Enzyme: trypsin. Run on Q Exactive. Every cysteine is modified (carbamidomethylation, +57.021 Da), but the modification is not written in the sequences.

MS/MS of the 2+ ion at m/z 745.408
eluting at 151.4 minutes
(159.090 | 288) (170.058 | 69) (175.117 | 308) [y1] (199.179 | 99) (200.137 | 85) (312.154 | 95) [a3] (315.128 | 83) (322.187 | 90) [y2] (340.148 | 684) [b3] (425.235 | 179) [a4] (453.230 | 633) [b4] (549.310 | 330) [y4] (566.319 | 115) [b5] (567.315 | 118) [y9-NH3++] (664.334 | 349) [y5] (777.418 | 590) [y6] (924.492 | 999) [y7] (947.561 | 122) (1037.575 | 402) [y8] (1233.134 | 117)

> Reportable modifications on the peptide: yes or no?
The answer is yes: cyclisation to pyroglutamate on the N-terminus.

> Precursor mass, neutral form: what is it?
M = (m/z − 1.00728) × 2 = 1488.801 Da.

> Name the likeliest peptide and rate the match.
[-17.0265]-QEVLLFIDNIFR
Confidence: firm

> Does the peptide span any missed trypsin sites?
Zero missed sites.

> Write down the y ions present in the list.
y1, y2, y4, y5, y6, y7 and y8.